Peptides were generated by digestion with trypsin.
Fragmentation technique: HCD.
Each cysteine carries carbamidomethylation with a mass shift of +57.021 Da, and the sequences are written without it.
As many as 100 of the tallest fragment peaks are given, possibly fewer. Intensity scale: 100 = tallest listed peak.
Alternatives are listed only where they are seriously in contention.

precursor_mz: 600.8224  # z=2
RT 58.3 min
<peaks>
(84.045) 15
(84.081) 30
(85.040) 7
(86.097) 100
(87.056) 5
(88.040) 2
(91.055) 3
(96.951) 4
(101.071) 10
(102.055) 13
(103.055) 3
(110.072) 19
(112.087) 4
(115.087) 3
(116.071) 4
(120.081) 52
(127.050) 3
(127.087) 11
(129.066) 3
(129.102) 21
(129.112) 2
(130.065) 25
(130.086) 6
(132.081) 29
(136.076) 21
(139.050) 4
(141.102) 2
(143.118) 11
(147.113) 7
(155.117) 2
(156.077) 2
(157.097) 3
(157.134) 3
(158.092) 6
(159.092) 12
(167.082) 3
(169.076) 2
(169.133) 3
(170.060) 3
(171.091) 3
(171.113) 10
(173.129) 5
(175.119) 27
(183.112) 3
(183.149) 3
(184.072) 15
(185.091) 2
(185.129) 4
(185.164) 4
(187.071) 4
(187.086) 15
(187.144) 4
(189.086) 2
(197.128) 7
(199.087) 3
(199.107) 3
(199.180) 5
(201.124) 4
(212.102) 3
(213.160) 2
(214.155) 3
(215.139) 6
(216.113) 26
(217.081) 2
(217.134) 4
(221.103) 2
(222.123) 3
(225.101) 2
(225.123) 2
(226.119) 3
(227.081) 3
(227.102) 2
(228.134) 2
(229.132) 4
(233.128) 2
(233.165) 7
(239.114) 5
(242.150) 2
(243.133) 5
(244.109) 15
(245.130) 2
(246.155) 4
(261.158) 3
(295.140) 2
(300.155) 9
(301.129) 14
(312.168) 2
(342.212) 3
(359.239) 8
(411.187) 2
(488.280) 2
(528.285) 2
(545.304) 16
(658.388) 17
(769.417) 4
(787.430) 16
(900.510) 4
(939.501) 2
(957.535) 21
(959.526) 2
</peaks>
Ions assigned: 84.045 immonium E-18 | 86.097 immonium L/I | 102.055 immonium E | 112.087 immonium R-17 | 129.112 immonium R | 158.092 y1-17 | 159.092 immonium W | 175.119 y1 | 216.113 a2 | 229.132 y2-17 | 244.109 b2 | 246.155 y2 | 300.155 GLE internal | 301.129 b3 | 342.212 y3-17 | 359.239 y3 | 488.280 y4 | 545.304 y5 | 658.388 y6 | 769.417 y7-18 | 787.430 y7 | 900.510 y8 | 957.535 y9
Possible sequences:
1. GWGLELGELAR (firm)
Chemical formula: C54H85N15O16; Monoisotopic mass: 1199.6299 Da; Error: +0.3 ppm; Intensity explained: 41%; Observed mass: 1199.630 Da; Order not shown by the fragments: G1-W2